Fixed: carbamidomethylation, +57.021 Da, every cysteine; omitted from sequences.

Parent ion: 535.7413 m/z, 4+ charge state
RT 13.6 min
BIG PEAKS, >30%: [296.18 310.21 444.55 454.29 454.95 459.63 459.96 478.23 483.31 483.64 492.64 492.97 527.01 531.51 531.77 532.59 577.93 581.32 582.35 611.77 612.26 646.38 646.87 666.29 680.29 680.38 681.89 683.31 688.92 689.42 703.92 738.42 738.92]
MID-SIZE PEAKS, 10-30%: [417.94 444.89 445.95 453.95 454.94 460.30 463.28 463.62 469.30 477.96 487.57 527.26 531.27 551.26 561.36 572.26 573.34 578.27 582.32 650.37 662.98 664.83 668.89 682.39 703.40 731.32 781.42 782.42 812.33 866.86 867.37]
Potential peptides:
1) HWGSTNEHGSEHTVDGVKY | good
Elemental formula: C92H130N28O32; Calculated monoisotopic mass: 2138.9406 Da; Mass error: -2.1 ppm; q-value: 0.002; Protein match: Carbonic anhydrase 1 (CA1, P00915); Protein positions: 97-115; Residues whose order the peaks leave open: H1-N6, H8-E11, D15-V17, K18-Y19
Explained peaks:
a2: 296.18
y2: 310.21
parent-H2O 4+: 531.51
b5-H2O: 551.26
y5: 581.32
y5 13C: 582.32
b11 2+: 611.77
y12 2+: 664.83
y6: 680.38
b6: 683.31
y7: 781.42
b7: 812.33

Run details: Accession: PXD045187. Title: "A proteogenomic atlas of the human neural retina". The sample was prepared from Homo sapiens. The sample: material: neural retina; clinical group: healthy (no visual impairment). Proteolysis: chymotrypsin. The experiment used timsTOF Pro 2 as its mass spectrometer. Fragment masses are of low resolution, good to about 0.5 m/z.